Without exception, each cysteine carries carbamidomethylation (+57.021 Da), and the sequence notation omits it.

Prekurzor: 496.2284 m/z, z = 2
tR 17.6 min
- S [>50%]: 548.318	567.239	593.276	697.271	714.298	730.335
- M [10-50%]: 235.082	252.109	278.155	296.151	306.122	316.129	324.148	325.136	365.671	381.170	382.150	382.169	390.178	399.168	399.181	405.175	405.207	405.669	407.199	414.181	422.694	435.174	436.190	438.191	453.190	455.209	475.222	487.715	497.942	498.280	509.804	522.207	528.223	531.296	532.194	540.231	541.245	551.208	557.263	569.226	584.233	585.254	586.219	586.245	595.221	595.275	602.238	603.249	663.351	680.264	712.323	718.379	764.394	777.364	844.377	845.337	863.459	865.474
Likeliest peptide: FNHWEMK
How sure: 0.99
Modified residues: none
Precursor mass error: +4.1 ppm
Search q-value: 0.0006
Identified fragments: y2 at 278.155 | y3 at 407.199 | y4 at 593.276 | y5 at 730.335 | y5(2+) at 365.671 | y6 at 844.377 | y6(2+) at 422.694 | b3 at 399.181 | b4 at 585.254 | b5 at 714.298 | b6 at 845.337 | y5-H2O at 712.323 | y6-NH3(2+) at 414.181 | b3-H2O at 381.170 | b3-NH3 at 382.150 | b4-H2O at 567.239 | b5-NH3 at 697.271 | a4 at 557.263 | precursor-NH3(2+) at 487.715 | int(NH) at 252.109 | int(HW-CO) at 296.151 | int(WE) at 316.129 | int(HW) at 324.148 | int(NHW) at 438.191 | int(HWE) at 453.190 | int(HWEM) at 584.233

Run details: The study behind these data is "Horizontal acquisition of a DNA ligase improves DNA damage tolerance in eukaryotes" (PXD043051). Sample species: Adineta vaga. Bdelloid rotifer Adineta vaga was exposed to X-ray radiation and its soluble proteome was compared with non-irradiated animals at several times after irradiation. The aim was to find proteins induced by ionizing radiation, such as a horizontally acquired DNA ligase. Sample conditions: material: whole animal soluble protein extract. Cleavage enzyme: trypsin. The instrument in this experiment was timsTOF Pro.